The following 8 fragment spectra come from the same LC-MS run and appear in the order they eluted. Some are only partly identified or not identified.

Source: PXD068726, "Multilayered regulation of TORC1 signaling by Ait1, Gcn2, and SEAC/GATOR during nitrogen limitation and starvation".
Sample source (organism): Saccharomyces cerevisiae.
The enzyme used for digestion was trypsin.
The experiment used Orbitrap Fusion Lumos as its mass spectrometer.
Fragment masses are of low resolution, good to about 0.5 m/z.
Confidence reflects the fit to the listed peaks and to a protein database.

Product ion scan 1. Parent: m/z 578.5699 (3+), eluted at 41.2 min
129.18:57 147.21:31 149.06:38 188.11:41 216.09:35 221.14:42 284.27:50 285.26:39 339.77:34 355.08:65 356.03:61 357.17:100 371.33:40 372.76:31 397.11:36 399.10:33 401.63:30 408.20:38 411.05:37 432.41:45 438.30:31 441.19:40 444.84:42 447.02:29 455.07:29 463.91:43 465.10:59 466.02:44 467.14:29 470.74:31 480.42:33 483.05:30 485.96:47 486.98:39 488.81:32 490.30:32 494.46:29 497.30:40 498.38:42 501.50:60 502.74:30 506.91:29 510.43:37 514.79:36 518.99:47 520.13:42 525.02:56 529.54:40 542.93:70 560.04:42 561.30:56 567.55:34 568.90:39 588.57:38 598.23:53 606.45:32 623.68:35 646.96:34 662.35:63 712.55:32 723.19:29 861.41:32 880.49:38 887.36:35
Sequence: no confident match

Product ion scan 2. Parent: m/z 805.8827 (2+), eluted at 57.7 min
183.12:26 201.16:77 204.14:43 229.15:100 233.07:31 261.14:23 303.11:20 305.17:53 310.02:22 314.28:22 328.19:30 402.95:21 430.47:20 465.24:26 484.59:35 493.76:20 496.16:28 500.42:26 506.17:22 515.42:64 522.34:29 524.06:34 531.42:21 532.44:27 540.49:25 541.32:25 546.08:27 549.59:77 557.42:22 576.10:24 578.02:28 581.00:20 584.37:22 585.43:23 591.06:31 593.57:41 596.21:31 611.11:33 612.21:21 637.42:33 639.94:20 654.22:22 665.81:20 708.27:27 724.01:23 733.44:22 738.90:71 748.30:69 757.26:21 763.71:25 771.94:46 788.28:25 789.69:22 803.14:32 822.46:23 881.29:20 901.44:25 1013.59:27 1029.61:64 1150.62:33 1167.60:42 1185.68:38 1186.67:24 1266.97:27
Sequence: EVVSS[Phospho]PENREVTGK 85%
Precursor error: +9.9 ppm; Bond coverage: 5 of 13; Order not fixed by the main ion series: E1-V2, S4-S5, P6-V11, G13-K14
Marked peaks: a2 (201.16); y2 (204.14); b2 (229.15); y3 (305.17); b3 (328.19); y9^2+ (515.42); y11-H3PO4^2+ (593.57); y9 (1029.61); y11-H3PO4 (1185.68); y11-H3PO4 13C (1186.67)

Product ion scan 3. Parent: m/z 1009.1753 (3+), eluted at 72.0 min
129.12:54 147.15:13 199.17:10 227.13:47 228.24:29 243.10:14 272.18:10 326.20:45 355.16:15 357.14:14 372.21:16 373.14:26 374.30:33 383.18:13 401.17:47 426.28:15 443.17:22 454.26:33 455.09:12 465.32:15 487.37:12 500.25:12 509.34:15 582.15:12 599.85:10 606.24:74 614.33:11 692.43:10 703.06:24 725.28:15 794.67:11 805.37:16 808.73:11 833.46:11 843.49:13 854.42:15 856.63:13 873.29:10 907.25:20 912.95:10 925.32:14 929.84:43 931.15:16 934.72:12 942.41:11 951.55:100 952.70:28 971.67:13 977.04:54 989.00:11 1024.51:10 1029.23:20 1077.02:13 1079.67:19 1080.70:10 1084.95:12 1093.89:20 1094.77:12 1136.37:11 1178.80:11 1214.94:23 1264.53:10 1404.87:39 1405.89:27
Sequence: SDS[Phospho]EVNQEAKPEVKPEVKPETHINLK 55% or S[Phospho]DSEVNQEAKPEVKPEVKPETHINLK 45%
The peaks do not settle the modification site.
Marked peaks (first sequence): y1-H2O (129.12); y1 (147.15); b3-H3PO4 (272.18); y3 (374.30); b4-H3PO4 (401.17); y4 (487.37); b5-H3PO4 (500.25); y5-H2O (606.24); b6-H3PO4 (614.33); y12^2+ (703.06); y6 (725.28); y22^3+ (843.49); y7 (854.42); b17-H3PO4^2+ (925.32); y16^2+ (929.84); b9-H3PO4 (942.41); y8 (951.55); y8 13C (952.70); b18-H3PO4^2+ (989.00); y18^2+ or b18-H2O^2+ (1029.23); y9 (1079.67); y9 13C (1080.70); y19^2+ (1093.89); y10 (1178.80); y21^2+ (1214.94); y22^2+ (1264.53); y12 (1404.87); y12 13C (1405.89)

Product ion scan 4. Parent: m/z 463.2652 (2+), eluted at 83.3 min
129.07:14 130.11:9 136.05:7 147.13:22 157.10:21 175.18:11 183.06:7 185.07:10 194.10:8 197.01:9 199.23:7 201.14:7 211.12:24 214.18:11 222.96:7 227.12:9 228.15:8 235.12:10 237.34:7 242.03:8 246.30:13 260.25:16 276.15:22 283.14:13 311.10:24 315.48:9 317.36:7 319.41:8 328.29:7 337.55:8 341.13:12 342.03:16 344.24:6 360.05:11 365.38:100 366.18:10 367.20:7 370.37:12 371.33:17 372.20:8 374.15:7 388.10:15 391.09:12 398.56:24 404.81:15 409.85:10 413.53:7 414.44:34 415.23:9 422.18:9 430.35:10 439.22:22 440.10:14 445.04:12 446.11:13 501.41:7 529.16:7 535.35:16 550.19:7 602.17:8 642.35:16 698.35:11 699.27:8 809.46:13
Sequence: VQYFQIK 95%
Precursor error: +9.7 ppm; Bond coverage: 4 of 6; Order not fixed by the main ion series: V1-Q2, F4-Q5
Marked peaks: y1-H2O (129.07); imm Y (136.05); y1 (147.13); b2-NH3 (211.12); b2 (228.15); y2 (260.25); b3-NH3 (374.15); b3 (391.09); y4 (535.35); y5 (698.35); y6-NH3 (809.46)

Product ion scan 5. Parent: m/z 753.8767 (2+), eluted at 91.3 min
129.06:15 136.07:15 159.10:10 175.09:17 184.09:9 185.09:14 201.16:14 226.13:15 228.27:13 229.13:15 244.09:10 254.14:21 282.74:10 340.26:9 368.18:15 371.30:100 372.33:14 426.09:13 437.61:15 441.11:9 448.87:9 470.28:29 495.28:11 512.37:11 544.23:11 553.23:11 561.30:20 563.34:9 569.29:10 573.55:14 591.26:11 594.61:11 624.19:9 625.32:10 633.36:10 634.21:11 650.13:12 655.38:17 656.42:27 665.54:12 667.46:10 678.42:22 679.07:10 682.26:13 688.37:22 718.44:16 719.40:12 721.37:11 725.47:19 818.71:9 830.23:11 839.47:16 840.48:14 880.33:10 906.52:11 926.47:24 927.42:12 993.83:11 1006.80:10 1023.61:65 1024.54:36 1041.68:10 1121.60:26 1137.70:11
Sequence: GTINPSNS[Phospho]SVVPVR 75% or GTINPSNSS[Phospho]VVPVR 15% or GTINPS[Phospho]NSSVVPVR 5%
The peaks do not settle the modification site.
Marked peaks (first sequence): b2 (159.10); y1 (175.09); b3-H2O (254.14); b4-H2O (368.18); y3 (371.30); y3 13C (372.33); y4 (470.28); b6-NH3 (553.23); y10^2+ (561.30); y5 or y11-H3PO4^2+ (569.29); y6 (656.42); y7-H3PO4 (725.47); y8-H3PO4 (839.47); y9-H3PO4 (926.47); y9-H3PO4 13C (927.42); y10-H3PO4 (1023.61); y9 (1024.54); y10 (1121.60); y11-H3PO4 (1137.70)

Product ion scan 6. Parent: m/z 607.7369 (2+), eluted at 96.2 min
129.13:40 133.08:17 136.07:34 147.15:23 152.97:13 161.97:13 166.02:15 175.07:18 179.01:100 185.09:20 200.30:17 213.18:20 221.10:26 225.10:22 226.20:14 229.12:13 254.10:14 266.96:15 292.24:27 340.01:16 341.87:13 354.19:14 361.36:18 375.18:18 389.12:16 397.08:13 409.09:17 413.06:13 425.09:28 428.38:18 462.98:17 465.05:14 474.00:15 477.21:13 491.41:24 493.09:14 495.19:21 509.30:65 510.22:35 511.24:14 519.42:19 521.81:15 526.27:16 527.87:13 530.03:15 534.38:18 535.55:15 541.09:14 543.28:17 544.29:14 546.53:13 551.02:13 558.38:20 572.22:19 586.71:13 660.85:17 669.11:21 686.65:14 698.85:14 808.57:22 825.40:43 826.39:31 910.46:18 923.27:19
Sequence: RS[Phospho]FSSYDLC[Carbamidomethyl] 40% or RSFS[Phospho]SYDLC[Carbamidomethyl] 15% or RSFSS[Phospho]YDLC[Carbamidomethyl] 10%
The peaks do not settle the modification site.
Marked peaks (first sequence): a1 (129.13); imm Y (136.07); y1 (179.01); y2 (292.24); b4 (558.38); b6 (808.57); b7-H3PO4 (825.40); b7 (923.27)

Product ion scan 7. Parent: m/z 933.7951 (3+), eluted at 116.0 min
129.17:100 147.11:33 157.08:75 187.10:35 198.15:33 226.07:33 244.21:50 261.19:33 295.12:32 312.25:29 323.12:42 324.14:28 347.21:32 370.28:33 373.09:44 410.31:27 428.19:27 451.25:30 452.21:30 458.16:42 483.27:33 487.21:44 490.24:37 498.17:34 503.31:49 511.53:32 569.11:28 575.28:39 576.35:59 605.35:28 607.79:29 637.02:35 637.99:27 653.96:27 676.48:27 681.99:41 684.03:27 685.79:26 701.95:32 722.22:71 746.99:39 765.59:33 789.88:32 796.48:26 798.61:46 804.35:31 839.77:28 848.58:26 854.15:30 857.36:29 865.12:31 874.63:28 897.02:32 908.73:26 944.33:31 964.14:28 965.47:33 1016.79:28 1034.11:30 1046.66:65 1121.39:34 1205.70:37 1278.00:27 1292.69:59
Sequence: GVQS[Phospho]PPKPPPSNEISGTIENDVESIK 85%
Precursor error: +9.3 ppm; Bond coverage: 8 of 25; Order not fixed by the main ion series: G1-V2, Q3-P8, P9-S15, G16-T17, I18-E19, N20-D21, V22-E23, S24-I25
Marked peaks: a2 or y1-H2O (129.17); y1 (147.11); b2 (157.08); y3 (347.21); b5-H3PO4 (451.25); y5 (575.28); b7-H3PO4 (676.48); b15^2+ (798.61); y7 (804.35); y18^2+ (965.47); y9 (1046.66); b25-H3PO4^2+ (1278.00)

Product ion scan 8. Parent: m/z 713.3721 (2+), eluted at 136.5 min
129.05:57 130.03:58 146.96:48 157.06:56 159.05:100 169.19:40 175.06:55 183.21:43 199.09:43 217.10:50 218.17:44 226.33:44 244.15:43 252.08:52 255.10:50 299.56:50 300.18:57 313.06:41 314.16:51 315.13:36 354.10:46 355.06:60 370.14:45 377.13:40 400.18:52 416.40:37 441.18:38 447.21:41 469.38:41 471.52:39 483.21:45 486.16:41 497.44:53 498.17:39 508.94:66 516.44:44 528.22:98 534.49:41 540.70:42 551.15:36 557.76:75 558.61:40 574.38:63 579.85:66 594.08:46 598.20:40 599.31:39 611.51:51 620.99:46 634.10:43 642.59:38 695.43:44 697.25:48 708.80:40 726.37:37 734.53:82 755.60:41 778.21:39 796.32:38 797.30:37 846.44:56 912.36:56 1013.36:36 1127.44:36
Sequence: RGFS[Phospho]INPDIKAK 25% or RSRTPVSNST[Phospho]LK 10%
More than one peptide fits the precursor and some of the fragments.
Marked peaks (first sequence): a1 or y1-H2O (129.05); y1 (146.96); b4 (528.22); y5 (574.38)